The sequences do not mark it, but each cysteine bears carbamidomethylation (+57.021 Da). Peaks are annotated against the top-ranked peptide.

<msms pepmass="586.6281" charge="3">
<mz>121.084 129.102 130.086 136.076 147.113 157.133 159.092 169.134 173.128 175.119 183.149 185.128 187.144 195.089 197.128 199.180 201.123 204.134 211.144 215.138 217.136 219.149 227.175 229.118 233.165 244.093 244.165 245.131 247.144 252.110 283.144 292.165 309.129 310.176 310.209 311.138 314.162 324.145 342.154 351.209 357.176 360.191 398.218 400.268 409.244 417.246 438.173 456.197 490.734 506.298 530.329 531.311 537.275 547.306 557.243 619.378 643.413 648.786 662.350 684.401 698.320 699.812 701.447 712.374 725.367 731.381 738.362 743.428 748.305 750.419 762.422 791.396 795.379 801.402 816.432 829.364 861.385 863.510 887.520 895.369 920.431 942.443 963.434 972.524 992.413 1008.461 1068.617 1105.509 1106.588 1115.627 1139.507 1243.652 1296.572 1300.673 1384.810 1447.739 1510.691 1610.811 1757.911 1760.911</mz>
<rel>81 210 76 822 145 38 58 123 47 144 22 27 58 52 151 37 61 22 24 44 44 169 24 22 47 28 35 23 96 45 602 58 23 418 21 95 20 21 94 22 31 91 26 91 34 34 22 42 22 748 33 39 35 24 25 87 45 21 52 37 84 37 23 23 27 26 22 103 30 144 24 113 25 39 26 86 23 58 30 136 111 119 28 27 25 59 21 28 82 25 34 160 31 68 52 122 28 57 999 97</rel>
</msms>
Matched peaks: y1 +K at 147.113; y2 +Y at 310.176; y3 +V at 409.244; y4 +P at 506.298; y5 +I at 619.378; y6 +M at 750.419; y7 +I at 863.510; y9 +NE at 1106.588; y10 +H at 1243.652; y11 +G at 1300.673; y12 +F at 1447.739; y13 +Y at 1610.811; b2 +FY at 311.138; b7 at 895.369; b8 +I at 1008.461; b9 +M at 1139.507; y1-H2O at 129.102; y1-NH3 at 130.086; y2-H2O at 292.165; a2 at 283.144; internal PV-CO at 169.134; internal IP-CO at 183.149; internal GH at 195.089; internal PV at 197.128; internal IP at 211.144; internal IM-CO at 217.136; internal NE at 244.093; internal IM at 245.131; internal HN at 252.110; internal GHN at 309.129; internal FGH at 342.154; internal NEI at 357.176; internal PVY at 360.191; internal GHNE at 438.173; internal FGHN at 456.197; imm Y at 136.076
Rank 1: FYFGHNEIMIPVYK
Assignment confidence: confident, 99%
Bonds covered: 12 of 13 | From protein: ATP-citrate synthase (NEMVEDRAFT_v1g211386, A7SFA3) | Protein positions: 522-535 | Measured neutral mass: 1756.862 Da | Stretches of unproven order: N6-E7

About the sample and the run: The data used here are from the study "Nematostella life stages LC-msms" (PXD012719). organism=Nematostella vectensis. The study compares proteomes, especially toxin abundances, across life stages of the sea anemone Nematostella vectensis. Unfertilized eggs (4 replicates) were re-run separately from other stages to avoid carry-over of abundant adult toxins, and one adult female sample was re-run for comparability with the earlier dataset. Peptides were generated by digestion with trypsin. The data come from Q Exactive. Peaks come from MaxQuant's processed lists, in which most multiply charged fragments are given as 1+.